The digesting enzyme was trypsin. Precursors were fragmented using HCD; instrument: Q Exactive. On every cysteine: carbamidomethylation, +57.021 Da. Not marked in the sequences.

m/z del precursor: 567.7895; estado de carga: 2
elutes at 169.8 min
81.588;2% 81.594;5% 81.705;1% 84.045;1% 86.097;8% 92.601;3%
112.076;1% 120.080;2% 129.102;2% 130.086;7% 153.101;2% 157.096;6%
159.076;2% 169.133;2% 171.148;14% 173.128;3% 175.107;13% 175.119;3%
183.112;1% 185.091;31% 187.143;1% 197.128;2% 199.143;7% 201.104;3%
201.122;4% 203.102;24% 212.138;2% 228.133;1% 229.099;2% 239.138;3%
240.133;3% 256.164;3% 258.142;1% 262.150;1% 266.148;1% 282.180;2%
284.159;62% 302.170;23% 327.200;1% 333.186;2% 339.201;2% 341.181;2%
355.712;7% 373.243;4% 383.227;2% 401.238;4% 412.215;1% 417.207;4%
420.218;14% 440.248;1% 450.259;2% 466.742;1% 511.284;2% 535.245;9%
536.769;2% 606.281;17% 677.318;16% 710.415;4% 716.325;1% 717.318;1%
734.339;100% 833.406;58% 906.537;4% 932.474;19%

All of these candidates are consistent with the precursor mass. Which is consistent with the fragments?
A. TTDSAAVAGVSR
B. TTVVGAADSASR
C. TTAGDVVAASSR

B: TTVVGAADSASR.

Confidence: almost certain, 99%
Explained peaks:
175.119: y1
262.150: y2
333.186: y3
420.218: y4
535.245: y5
606.281: y6
677.318: y7
734.339: y8
833.406: y9
417.207: y9++
932.474: y10
466.742: y10++
203.102: b2
302.170: b3
401.238: b4
716.325: y8-H2O
717.318: y8-NH3
185.091: b2-H2O
284.159: b3-H2O
383.227: b4-H2O
440.248: b5-H2O
511.284: b6-H2O
175.107: a2
373.243: a4
129.102: int(VG-CO)
157.096: int(VG)
159.076: int(SA)
171.148: int(VV-CO)
173.128: int(TV-CO)
183.112: int(TV-H2O)
199.143: int(VV)
201.122: int(TV)
228.133: int(VGA)
256.164: int(VVG)
327.200: int(VVGA)